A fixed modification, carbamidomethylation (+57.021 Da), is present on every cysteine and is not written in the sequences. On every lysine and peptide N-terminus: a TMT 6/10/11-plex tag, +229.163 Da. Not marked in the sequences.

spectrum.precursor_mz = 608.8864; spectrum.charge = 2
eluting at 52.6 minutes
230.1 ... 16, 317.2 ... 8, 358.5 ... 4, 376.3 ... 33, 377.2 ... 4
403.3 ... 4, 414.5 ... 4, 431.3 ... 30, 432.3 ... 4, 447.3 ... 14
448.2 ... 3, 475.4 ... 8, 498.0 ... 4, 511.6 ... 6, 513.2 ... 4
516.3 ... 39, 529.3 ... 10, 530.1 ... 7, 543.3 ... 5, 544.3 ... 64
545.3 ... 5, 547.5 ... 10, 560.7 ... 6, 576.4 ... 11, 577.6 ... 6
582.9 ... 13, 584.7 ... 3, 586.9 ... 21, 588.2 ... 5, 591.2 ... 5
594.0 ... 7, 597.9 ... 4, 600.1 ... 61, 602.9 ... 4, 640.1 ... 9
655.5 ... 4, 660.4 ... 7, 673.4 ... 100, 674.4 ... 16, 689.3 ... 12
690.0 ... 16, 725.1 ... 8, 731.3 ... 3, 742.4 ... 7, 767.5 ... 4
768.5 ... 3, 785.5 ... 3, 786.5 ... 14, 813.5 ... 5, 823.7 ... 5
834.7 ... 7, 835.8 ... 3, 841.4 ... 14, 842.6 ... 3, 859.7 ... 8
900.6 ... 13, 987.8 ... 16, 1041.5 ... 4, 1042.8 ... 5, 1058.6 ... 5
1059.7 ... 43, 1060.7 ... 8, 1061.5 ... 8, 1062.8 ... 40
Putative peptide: SNLPTVK
ID confidence: 0.99
Molecular formula: C49[13C]8H99N11[15N]2O15; Backbone bonds with an ion: 6 of 6; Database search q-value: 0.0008; Observed mass: 1215.758 Da; Specificity: one end was not made by the enzyme; Order not fixed by the main ion series: none
Ions assigned:
673.4	y4
544.3	b3
600.1	parent-H2O++
516.3	a3
376.3	y1
431.3	b2
674.4	y4 isotope
786.5	y5
841.4	b6
900.6	y6
576.4	y3
475.4	y2
317.2	b1
742.4	b5
545.3	b3 isotope
813.5	a6
377.2	y1 isotope
432.3	b2 isotope
403.3	a2
655.5	y4-H2O
842.6	b6 isotope

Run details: Material from Homo sapiens was analysed. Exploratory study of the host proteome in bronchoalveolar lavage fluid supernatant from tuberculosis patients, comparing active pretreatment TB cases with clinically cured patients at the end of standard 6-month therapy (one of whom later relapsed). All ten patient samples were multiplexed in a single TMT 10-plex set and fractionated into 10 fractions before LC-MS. Sample details: material: bronchoalveolar lavage fluid supernatant; mixed groups: active TB pretreatment and end of treatment in one TMT set; extract: albumin and IgG depleted, C18 StageTip fractionated peptides; fraction: fraction 6. Enzyme: trypsin. Instrument = Orbitrap Fusion Lumos; fragmentation = CID. Fragment tolerance: 0.5 m/z.